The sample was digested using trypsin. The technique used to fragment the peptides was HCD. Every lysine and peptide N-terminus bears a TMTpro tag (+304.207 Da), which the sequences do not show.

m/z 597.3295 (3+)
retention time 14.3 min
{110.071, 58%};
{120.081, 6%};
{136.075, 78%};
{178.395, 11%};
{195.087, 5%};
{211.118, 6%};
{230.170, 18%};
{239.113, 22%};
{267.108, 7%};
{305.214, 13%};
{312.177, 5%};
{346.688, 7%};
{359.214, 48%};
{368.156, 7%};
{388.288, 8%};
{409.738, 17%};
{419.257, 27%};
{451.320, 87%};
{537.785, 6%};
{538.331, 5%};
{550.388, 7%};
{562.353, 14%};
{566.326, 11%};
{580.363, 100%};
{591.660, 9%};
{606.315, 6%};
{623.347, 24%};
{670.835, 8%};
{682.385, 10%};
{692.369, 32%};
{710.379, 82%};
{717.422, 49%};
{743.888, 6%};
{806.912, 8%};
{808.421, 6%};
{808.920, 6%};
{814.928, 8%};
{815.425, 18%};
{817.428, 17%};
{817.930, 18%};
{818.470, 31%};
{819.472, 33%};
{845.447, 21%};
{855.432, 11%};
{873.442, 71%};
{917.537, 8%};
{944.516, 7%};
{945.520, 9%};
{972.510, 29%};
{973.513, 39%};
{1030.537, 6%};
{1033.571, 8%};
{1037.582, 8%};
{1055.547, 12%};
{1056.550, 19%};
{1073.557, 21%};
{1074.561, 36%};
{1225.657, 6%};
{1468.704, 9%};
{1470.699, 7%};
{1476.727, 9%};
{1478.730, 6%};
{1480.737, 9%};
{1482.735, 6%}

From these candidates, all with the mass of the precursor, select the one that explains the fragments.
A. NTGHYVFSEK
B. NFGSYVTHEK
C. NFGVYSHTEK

B, sequence NFGSYVTHEK.

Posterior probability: 99%
Interpreted peaks: y(1) (451.320); y(2) (580.363); y(3) (717.422); y(3)^2 (359.214); y(4) (818.470); y(4)^2 (409.738); y(5) (917.537); b(1) (419.257); b(2) (566.326); b(3) (623.347); b(4) (710.379); b(5) (873.442); b(6) (972.510); b(7) (1073.557); y(2)-H2O (562.353); b(3)-NH3 (606.315); b(4)-H2O (692.369); b(5)-H2O (855.432); b(7)-H2O (1055.547); a(2) (538.331); a(4) (682.385); a(5) (845.447); a(6) (944.516); int TH-CO (211.118); int TH (239.113); int HE (267.108); int THE (368.156); immonium H (110.071); immonium F (120.081); immonium Y (136.075); tag ion (305.214); y(4) 13C (819.472)